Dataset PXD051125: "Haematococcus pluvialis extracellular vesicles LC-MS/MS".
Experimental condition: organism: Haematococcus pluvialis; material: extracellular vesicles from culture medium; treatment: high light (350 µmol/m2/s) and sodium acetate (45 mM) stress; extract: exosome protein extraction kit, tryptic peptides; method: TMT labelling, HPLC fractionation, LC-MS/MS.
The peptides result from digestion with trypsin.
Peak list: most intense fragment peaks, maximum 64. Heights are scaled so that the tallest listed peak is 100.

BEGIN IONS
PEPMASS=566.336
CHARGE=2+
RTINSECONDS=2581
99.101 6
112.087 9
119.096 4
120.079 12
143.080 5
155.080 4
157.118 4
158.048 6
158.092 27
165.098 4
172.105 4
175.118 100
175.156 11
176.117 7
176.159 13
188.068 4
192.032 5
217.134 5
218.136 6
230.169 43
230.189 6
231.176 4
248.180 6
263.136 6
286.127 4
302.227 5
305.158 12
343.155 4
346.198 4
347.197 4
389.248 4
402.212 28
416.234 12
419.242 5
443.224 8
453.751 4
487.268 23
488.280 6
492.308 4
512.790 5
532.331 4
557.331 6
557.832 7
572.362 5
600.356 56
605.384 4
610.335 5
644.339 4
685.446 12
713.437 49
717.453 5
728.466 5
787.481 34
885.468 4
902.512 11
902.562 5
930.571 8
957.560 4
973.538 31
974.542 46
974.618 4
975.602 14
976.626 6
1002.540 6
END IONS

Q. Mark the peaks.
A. y1 = 175.118, b4 = 600.356, b5 = 713.437, tag ion = 230.169, y7 = 787.481, y3-NH3 = 402.212, y1-NH3 = 158.092, b3 = 487.268, a5 = 685.446, b2 = 416.234, imm R-NH3 = 112.087, precursor-NH3 2+ = 557.832, precursor-H2O 2+ = 557.331, AA internal = 143.080, a4 = 572.362, y3 = 419.242, b7 = 957.560, y4 = 532.331

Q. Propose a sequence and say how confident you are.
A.
#1 [+229.1629]-DAALLIMR | 0.95

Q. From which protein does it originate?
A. Uncharacterized protein (HaLaN_25862, A0A699ZX65, Haematococcus lacustris), residues 19 to 26.

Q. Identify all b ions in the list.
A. b2, b3, b4, b5 and b7.

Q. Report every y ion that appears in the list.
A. y1, y3, y4 and y7.

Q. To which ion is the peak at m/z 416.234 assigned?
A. The signal at m/z 416.234 is annotated b2: the first 2 residues (DA), charge 1+.